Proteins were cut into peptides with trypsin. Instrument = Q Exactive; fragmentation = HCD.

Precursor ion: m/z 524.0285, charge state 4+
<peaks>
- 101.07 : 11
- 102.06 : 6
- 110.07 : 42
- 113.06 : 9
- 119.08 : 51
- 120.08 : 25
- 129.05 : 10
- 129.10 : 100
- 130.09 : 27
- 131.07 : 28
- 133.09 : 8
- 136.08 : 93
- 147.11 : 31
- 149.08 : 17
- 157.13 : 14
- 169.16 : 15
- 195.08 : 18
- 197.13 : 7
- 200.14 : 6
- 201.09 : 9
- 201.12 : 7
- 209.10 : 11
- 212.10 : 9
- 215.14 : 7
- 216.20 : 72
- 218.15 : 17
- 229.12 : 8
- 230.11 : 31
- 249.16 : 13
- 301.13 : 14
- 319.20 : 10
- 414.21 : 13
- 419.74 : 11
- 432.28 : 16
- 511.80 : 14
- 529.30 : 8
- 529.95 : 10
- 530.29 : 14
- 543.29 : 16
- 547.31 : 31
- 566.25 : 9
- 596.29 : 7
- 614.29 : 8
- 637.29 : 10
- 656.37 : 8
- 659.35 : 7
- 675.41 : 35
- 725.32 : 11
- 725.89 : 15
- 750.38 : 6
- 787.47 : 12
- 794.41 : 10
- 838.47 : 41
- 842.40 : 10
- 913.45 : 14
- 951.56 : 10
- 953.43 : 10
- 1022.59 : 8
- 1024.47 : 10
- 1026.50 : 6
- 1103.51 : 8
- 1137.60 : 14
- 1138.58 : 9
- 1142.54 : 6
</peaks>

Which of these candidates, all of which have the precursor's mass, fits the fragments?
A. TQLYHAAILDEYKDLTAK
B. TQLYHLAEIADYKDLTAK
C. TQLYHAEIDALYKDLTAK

TQLYHAEIDALYKDLTAK, option C. Matched b and y ions per candidate: 12 for A, 13 for B and 15 for C.

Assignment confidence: very strong
Labelled peaks:
101.07 imm. Q
102.06 imm. E
110.07 imm. H
129.10 y1-H2O+
130.09 y1-NH3+
136.08 imm. Y
147.11 y1+
197.13 internal LT-H2O
200.14 y2-H2O+
201.09 internal AE
201.12 y2-NH3+
209.10 internal HA
212.10 b2-H2O+
215.14 internal LT
218.15 y2+
229.12 internal ID
230.11 b2+
301.13 internal YH
319.20 y3+
414.21 internal LYH
419.74 y7++
432.28 y4+
511.80 y9++
529.30 y5-H2O+
529.95 y14+++
530.29 y5-NH3+
547.31 y5+
675.41 y6+
725.89 y13++
838.47 y7+
951.56 y8+
1022.59 y9+
1142.54 b10+